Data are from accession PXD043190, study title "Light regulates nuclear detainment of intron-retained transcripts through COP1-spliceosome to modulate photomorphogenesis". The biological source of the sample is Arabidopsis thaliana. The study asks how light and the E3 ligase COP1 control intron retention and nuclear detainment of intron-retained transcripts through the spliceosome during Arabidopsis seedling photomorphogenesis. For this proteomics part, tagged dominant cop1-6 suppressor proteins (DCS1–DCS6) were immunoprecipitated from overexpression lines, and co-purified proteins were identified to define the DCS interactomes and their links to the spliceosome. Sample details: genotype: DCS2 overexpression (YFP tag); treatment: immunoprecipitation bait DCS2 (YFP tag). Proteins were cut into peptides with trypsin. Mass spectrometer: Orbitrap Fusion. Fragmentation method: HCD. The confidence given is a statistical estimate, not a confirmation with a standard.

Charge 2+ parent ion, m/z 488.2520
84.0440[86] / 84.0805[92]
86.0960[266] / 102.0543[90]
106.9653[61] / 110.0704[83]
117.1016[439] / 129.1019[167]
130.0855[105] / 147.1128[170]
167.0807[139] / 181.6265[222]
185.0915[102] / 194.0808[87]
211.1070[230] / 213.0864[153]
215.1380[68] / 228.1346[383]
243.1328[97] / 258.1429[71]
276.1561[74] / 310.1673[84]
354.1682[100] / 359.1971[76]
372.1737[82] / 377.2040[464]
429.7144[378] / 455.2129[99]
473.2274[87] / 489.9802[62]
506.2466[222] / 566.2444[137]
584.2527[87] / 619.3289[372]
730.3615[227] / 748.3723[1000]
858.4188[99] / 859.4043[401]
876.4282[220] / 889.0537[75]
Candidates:
1) VQELETEK	0.99
Chemical formula: C41H70N10O17 | Calculated mass: 974.4920 Da | Precursor mass error: -2.7 ppm | Backbone bonds with an ion: 7 of 7 | Neutral mass: 974.489 Da | Stretches of unproven order: none
Fragment matches:
84.0440	Imm-E-H2O
84.0805	Imm-K-NH3
86.0960	Imm-L/I
102.0543	Imm-E
129.1019	y1-H2O
130.0855	y1-NH3
147.1128	y1
211.1070	b2-NH3
215.1380	int EL-CO
228.1346	b2
243.1328	int EL
258.1429	y2-H2O
276.1561	y2
310.1673	y5²⁺
354.1682	int ELE-H2O
359.1971	y3-H2O
372.1737	int ELE
377.2040	y3
429.7144	y7-H2O²⁺
473.2274	int ELET
506.2466	y4
619.3289	y5
730.3615	y6-H2O
748.3723	y6
858.4188	y7-H2O
859.4043	y7-NH3
876.4282	y7